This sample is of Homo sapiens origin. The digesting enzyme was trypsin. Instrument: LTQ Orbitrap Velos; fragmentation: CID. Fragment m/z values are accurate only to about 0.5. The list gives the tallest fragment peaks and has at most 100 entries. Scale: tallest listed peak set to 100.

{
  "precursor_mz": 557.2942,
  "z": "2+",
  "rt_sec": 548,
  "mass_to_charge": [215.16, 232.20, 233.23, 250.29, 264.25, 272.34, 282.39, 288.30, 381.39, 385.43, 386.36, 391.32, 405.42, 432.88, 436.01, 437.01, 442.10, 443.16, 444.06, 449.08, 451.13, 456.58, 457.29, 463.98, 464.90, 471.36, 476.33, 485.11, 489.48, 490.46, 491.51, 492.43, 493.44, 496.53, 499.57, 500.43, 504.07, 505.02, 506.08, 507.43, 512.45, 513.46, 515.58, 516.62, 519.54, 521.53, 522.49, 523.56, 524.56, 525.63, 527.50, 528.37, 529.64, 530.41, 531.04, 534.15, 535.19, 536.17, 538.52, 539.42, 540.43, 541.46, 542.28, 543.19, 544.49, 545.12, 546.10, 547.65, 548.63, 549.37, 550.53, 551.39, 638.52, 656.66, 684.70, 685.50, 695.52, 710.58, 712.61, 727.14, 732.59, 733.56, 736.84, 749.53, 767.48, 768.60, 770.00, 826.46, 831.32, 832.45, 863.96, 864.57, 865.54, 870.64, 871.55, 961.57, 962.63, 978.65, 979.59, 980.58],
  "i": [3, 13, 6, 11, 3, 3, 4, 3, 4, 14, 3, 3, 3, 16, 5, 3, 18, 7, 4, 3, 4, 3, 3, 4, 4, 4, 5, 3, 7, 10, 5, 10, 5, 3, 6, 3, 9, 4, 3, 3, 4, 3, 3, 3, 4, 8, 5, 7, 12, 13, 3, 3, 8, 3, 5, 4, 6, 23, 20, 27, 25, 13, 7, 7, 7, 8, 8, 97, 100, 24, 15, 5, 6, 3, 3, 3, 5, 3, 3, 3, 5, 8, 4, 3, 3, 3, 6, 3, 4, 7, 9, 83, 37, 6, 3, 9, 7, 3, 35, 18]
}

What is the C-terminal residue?
Residue: lysine (K).

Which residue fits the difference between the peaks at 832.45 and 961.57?
A difference of 129.12 is observed; it matches glutamate (E), residue mass 129.04.

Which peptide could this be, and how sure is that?
K[+6.0201]DPEQEVEK[+6.0201]
Match confidence: 99%

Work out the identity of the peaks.
232.20	b2-H2O
250.29	b2
264.25	y2-H2O
381.39	y3
432.88	y7^2
476.33	b4
490.46	y8^2
492.43	y4-H2O
548.63	precursor-H2O^2
638.52	y5
767.48	y6
832.45	b7
864.57	y7
865.54	y7 iso1
961.57	b8
979.59	y8
980.58	y8 iso1